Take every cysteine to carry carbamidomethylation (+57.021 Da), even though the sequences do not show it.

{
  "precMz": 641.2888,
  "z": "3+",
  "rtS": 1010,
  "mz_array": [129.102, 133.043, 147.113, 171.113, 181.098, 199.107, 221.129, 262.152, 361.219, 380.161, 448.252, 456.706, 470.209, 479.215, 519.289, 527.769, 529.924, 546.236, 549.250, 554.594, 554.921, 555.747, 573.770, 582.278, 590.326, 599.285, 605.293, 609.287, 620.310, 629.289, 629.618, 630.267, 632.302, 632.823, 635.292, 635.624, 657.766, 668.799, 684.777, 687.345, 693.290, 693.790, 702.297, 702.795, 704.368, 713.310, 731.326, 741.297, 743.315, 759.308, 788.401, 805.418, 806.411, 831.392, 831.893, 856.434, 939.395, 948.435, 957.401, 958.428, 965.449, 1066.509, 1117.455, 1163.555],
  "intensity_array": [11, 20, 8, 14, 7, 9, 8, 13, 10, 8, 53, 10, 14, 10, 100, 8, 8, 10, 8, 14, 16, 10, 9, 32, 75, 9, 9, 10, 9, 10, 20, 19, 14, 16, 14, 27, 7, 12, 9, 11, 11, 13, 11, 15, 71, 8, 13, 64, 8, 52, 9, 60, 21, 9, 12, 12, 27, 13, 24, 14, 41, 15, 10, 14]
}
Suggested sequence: EPRDCTPTCTNAASVSR (0.99)
Explained intensity: 72%
Cleavages seen: 10 of 16
Observed mass: 1920.845 Da
Matched peaks:
133.043	C(cam) immonium
199.107	a2
262.152	y2
361.219	y3
380.161	b6^2
448.252	y4
470.209	b8-18^2
479.215	b8^2
519.289	y5
573.770	y11-17^2
582.278	y11^2
590.326	y6
630.267	internal-PRDCT
635.292	precursor-18^3
635.624	precursor-17^3
657.766	b11-18^2
687.345	y7-17
693.290	b12-18^2
693.790	b12-18^2 M+1
702.297	b12^2
702.795	b12^2 M+1
704.368	y7
741.297	b6-18
759.308	b6
788.401	y8-17
805.418	y8
939.395	b8-18
948.435	y9-17
957.401	b8
965.449	y9
1066.509	y10
1117.455	b9
1163.555	y11

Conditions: Recorded for this sample: run type: standard. Precursor fragmentation: HCD. Material: synthetic peptides.